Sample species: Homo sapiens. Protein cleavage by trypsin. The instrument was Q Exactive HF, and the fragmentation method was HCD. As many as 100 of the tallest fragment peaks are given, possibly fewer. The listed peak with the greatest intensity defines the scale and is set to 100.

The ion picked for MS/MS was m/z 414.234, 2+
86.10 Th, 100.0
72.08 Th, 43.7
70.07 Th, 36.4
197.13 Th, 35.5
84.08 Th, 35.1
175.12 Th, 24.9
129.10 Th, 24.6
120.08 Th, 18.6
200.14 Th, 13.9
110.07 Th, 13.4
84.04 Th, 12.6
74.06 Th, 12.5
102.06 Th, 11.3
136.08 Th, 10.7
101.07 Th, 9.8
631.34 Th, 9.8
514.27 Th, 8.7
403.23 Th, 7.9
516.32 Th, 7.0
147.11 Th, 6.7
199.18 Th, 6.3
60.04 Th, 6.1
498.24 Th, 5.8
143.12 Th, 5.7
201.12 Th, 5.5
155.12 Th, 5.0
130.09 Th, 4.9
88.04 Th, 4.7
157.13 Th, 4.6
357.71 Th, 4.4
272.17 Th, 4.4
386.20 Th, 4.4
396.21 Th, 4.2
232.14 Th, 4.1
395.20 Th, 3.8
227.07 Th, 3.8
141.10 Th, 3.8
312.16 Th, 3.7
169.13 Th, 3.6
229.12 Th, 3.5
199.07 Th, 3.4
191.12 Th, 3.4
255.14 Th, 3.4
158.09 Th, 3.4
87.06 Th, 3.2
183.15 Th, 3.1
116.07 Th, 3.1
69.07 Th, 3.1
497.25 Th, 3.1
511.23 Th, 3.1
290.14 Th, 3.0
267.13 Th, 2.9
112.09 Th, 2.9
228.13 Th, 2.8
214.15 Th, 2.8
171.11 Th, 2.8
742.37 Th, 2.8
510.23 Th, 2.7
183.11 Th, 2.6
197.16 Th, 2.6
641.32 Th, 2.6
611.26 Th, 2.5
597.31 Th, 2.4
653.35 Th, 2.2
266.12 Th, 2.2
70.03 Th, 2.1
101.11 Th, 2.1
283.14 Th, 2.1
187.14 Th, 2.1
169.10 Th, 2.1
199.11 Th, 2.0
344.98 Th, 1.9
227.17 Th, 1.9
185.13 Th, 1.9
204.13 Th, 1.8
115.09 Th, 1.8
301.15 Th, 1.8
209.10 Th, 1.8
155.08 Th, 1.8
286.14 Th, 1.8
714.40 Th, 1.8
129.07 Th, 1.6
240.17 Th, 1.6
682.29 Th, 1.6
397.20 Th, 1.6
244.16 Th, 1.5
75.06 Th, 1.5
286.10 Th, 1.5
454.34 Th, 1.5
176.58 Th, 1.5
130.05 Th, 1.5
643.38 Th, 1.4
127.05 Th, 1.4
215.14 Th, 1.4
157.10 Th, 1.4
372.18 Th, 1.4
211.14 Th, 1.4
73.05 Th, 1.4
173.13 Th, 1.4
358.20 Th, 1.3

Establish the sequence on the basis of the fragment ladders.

Since the precursor at m/z 414.234 has charge 2+, its neutral mass is 826.453 Da.

Beginning at water plus a proton (19.018), read the y ions from the C-terminus:
y1 175.12: +156.10 = R
y2 290.14: +115.02 = D
y3 403.23: +113.09 = L/I
y4 516.32: +113.09 = L/I
y5 631.34: +115.02 = D
MH+ minus the last y ion: 196.12 = a gap that could be P + V

b series, read from the N-terminus, starting from a proton (1.007):
b2 197.13: +196.12 = a gap that could be P + V
b3 312.16: +115.03 = D
b ion 653.35: +341.19 = a gap that this step does not resolve
Mass difference, last b ion to MH+ minus H2O: 156.10 = R

That gives [gap 196.12]DLLDR; these steps do not settle the rest. L is written for L/I.

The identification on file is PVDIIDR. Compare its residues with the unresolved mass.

PV weighs 196.121, for the gap of 196.12.
Whole peptide: calculated 826.455 Da, measured 826.453.

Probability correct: 95%
Ions assigned: {"y1": 175.12, "y2": 290.14, "y3": 403.23, "y4": 516.32, "y5": 631.34, "b2": 197.13, "b3": 312.16, "b6": 653.35, "y1-NH3": 158.09, "y3-NH3": 386.20, "a2": 169.13, "internal II-CO": 199.18, "internal DI-CO": 201.12, "internal II": 227.17, "internal DI": 229.12, "imm P": 70.07, "imm V": 72.08, "imm L/I": 86.10, "imm D": 88.04, "imm R-NH3": 112.09}